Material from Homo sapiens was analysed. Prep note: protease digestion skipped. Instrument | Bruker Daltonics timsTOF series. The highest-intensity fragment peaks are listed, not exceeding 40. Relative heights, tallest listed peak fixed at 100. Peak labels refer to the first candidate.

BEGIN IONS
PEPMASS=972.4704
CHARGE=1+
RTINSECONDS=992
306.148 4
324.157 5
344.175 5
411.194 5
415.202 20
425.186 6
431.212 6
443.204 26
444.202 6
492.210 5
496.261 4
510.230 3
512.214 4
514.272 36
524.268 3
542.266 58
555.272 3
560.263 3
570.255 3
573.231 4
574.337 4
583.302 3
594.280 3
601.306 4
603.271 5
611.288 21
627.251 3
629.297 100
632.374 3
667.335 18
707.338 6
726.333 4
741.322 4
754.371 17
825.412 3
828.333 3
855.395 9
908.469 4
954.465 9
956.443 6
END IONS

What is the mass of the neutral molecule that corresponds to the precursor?
(m/z − 1.00728) × 1 = 971.463 Da.

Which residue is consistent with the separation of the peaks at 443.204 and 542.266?
It works out to 99.062, which fits valine (V) (residue mass 99.068).

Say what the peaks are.
* 344.18 = y3 +PEV
* 431.21 = y4 +S
* 667.34 = y6 +HV
* 754.37 = y7 +S
* 825.41 = y8 +A
* 306.15 = b3 +FAS
* 443.20 = b4 +H
* 542.27 = b5 +V
* 629.30 = b6 +S
* 726.33 = b7 +P
* 855.40 = b8 +E
* 425.19 = b4-H2O
* 524.27 = b5-H2O
* 611.29 = b6-H2O
* 415.20 = a4
* 514.27 = a5
* 601.31 = a6
* 954.47 = precursor-H2O
* 411.19 = internal-SHVS
* 444.20 = b4 M+1

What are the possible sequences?
FASHVSPEV
P(correct): 99%

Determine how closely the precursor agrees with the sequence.
Calculated m/z: 972.4785; error: -8.4 ppm.

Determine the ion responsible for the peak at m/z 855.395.
The signal at m/z 855.395 corresponds to b8, namely the first 8 residues (FASHVSPE), charge 1+.

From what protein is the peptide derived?
ADP-ribosylation factor GTPase-activating protein 3 (ARFGAP3, Q9NP61), residues 152 to 160.